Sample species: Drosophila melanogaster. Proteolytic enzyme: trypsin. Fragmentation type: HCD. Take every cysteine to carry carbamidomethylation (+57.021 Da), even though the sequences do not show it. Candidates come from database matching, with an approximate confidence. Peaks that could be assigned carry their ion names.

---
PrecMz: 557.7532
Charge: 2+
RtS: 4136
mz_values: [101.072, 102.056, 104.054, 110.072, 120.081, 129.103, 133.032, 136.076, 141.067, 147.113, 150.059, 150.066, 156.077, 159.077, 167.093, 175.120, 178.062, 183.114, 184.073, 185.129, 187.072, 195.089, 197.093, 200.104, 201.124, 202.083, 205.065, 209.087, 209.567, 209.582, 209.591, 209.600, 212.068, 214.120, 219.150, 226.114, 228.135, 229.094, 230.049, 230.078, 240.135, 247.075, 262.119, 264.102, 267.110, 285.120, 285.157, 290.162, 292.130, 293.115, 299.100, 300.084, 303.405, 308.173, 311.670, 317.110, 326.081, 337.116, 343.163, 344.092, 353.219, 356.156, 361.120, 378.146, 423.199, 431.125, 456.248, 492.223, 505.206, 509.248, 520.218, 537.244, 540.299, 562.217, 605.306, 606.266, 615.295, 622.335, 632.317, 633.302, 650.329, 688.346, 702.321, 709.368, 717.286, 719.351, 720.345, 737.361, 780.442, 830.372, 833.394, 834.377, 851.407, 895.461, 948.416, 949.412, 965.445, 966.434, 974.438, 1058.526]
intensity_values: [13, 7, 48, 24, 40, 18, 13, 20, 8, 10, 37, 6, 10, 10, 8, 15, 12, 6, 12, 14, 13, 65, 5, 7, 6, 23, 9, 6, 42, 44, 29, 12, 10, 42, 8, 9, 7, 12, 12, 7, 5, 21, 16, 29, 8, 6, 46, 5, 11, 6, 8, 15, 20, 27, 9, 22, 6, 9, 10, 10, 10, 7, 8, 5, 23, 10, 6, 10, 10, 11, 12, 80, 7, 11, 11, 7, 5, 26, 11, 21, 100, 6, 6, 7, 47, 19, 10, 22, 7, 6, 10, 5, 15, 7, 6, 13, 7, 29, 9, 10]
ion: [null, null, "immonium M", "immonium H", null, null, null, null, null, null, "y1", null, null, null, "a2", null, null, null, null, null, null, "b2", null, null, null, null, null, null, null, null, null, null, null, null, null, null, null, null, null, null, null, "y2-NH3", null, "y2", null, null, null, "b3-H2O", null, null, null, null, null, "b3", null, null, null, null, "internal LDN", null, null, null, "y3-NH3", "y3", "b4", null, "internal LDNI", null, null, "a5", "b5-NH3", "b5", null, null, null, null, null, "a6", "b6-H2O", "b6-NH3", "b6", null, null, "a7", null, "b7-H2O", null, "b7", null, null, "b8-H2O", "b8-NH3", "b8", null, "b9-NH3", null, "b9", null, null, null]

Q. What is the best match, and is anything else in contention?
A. GHLDNISNNM
Assignment confidence: 99%
Other possibilities: n/a

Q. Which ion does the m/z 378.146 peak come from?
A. The peak at m/z 378.146 is y3: the last 3 residues (NNM), charge 1+.

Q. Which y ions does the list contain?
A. y1, y2 and y3.